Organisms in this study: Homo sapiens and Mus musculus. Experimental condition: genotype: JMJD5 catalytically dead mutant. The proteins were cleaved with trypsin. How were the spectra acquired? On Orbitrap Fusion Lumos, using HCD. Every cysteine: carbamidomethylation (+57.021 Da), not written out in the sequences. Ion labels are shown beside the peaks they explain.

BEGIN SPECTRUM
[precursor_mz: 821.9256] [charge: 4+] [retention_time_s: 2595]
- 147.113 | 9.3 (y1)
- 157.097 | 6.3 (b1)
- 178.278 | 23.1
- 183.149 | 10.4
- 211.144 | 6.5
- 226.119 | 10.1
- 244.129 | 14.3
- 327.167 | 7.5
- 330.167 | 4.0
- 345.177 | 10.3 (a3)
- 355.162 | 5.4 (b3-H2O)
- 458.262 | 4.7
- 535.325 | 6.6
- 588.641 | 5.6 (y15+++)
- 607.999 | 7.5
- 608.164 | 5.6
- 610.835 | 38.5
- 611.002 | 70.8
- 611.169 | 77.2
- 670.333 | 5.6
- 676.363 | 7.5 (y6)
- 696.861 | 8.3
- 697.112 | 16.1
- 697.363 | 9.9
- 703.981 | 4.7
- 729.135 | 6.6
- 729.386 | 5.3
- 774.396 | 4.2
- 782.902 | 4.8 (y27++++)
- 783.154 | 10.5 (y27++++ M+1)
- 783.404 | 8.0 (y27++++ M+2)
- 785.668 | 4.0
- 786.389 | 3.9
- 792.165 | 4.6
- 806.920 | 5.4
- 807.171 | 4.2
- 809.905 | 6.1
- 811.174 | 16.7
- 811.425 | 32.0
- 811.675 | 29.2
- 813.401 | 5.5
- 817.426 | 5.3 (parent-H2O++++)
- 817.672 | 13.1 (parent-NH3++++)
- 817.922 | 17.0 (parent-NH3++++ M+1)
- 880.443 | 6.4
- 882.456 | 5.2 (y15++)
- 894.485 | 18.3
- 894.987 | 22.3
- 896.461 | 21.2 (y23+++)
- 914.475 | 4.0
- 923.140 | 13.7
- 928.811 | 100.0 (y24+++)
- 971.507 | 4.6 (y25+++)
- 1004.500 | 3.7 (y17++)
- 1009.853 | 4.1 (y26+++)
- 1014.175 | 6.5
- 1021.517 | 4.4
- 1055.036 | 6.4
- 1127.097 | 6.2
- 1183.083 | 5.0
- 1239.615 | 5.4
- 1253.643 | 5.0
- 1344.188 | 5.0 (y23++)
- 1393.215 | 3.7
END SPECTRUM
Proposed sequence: (carb)-LTDKPPLLIQDEDSTRIERVMDNNTTVK (confidence 30%)
Observed mass: 3283.673 Da